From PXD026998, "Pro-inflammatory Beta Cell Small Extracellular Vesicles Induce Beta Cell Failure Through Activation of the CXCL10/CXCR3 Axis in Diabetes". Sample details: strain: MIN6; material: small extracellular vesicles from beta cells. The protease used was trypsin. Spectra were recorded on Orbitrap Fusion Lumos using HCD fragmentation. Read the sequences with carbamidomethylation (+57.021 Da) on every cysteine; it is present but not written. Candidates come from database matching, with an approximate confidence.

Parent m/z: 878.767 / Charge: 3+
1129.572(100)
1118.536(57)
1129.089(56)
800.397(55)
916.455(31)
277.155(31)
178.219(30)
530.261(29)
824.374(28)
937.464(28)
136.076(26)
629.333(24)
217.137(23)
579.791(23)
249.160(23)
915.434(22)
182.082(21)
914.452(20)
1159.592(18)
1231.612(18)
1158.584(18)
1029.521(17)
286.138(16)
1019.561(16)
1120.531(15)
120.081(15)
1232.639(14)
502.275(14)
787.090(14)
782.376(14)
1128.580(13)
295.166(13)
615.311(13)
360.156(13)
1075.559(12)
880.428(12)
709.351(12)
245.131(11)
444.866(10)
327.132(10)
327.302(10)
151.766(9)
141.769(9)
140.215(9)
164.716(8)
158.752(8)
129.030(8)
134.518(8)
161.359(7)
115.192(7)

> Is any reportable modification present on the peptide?
No, nothing to report.

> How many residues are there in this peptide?
It has 25 residues.

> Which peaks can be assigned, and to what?
182.082: y1 +Y, 295.166: y2 +I, 800.397: y7, 914.452: y8 +N, 1118.536: y10 +GF, 1231.612: y11 +I, 245.131: b2 +ML, 360.156: b3 +D, 530.261: b5 +GI, 629.333: b6 +V, 916.455: b9 +TDA, 1029.521: b10 +I, 1158.584: b11 +E, 277.155: y2-H2O, 782.376: y7-H2O, 1129.572: y22-NH3^2, 217.137: a2, 286.138: int. LDG, 120.081: Imm-F, 136.076: Imm-Y, 1159.592: b11 isotope

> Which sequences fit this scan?
MLDGIVTDAIEASSIGFNPGHVDIY - high, 99%

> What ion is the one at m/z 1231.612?
The signal at m/z 1231.612 is annotated y11: the last 11 residues (IGFNPGHVDIY), charge 1+.